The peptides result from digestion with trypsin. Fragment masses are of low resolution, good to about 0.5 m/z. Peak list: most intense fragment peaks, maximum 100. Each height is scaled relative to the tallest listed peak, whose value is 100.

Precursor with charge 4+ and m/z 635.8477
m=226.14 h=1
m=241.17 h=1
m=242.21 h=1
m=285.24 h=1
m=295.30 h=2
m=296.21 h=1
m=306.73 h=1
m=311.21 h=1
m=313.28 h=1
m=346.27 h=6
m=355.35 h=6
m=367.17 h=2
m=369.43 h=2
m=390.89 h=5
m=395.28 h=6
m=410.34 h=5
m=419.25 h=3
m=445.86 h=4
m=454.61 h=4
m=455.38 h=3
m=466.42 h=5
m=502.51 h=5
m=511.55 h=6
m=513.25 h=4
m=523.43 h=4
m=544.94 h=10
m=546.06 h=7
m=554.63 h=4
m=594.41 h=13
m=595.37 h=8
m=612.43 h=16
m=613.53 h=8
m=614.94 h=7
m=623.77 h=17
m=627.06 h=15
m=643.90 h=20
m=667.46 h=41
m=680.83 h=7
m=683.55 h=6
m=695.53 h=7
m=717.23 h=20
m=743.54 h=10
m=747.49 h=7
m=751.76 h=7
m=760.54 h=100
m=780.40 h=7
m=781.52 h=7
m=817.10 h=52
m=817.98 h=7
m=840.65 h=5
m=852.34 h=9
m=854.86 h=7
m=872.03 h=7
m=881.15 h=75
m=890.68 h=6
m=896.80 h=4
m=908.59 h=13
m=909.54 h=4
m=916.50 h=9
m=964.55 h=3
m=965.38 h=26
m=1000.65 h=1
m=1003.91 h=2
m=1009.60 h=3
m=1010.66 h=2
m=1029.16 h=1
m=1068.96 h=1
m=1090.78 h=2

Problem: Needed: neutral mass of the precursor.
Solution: 2539.362 Da, obtained as 4 × (m/z − 1.00728).

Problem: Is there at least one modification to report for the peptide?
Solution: Yes, the peptide has a heavy SILAC label on K20 and a heavy SILAC label on K24.

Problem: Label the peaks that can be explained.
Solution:
| m/z | ion |
|---|---|
| 395.28 | b(4)-NH3 |
| 544.94 | y(14)³⁺ |
| 594.41 | b(6)-H2O |
| 612.43 | b(6) |
| 613.53 | b(6)+i |
| 623.77 | y(10)²⁺ |
| 643.90 | y(18)³⁺ |
| 667.46 | y(11)²⁺ |
| 683.55 | b(15)²⁺ |
| 717.23 | y(12)²⁺ |
| 743.54 | y(21)³⁺ |
| 760.54 | y(13)²⁺ |
| 780.40 | b(8) |
| 817.10 | y(14)²⁺ |
| 852.34 | y(15)²⁺ or b(18)-H2O²⁺ |
| 881.15 | y(16)²⁺ |
| 908.59 | b(10) |
| 909.54 | b(10)+i |
| 916.50 | y(17)²⁺ or y(7)-NH3 |
| 965.38 | y(18)²⁺ |

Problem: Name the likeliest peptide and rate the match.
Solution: QAIVAEPAGALSVSALENYK[Label:13C(6)15N(2)]DHIK[Label:13C(6)15N(2)]
Assignment confidence: near certain, 99%
Also possible: none found

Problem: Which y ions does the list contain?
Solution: y10, y11, y12, y13, y14, y16, y18 and y21.

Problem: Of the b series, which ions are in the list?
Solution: b6, b8, b10 and b15.

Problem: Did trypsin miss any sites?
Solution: None present.